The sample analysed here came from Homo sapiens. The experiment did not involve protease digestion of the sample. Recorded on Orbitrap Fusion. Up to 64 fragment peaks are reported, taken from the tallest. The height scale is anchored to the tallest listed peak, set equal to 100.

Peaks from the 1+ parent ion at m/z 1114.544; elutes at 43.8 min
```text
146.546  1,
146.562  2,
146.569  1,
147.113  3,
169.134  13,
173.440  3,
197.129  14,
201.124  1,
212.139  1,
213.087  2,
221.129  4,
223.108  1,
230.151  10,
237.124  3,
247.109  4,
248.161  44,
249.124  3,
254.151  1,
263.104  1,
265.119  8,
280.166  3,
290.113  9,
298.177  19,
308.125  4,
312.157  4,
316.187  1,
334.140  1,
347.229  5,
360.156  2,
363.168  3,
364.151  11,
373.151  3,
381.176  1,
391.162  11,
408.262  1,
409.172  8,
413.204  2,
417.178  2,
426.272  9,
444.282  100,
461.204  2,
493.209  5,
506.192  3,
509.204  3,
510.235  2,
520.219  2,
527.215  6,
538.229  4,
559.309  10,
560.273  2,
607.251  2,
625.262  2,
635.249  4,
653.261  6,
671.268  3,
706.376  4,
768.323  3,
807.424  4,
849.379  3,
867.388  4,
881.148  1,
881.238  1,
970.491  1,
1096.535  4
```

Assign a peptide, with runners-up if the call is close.
- GSYTFDPVTK: confident, 99%

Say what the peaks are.
y4 444.282
y2 248.161
internal-PVT 298.177
internal-PV 197.129
internal-PV-CO 169.134
internal-TFD 364.151
y2-H2O 230.151
y5 559.309
y4-H2O 426.272
b4 409.172
internal-YT 265.119
internal-YTFD 527.215
b6-H2O 653.261
y3 347.229
internal-TF-CO 221.129
y6 706.376
b5-H2O 538.229
y7 807.424
b3 308.125
b8 867.388
internal-YT-H2O 247.109
precursor-H2O 1096.535
internal-DPV 312.157
b8-H2O 849.379
b6 671.268
y1 147.113
internal-YT-CO 237.124
internal-PVT-H2O 280.166
internal-TF 249.124
b7 768.323
internal-FDP 360.156
internal-DP 213.087
internal-TFDP 461.204
internal-DPVT 413.204
a4 381.176
y8 970.491
internal-VT 201.124
internal-FD 263.104

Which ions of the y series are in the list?
y1, y2, y3, y4, y5, y6, y7 and y8.

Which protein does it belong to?
AP-3 complex subunit mu-1 (AP3M1, Q9Y2T2), residues 328 to 337.

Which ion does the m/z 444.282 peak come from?
m/z 444.282, ion y4, the last 4 residues (PVTK), charge 1+.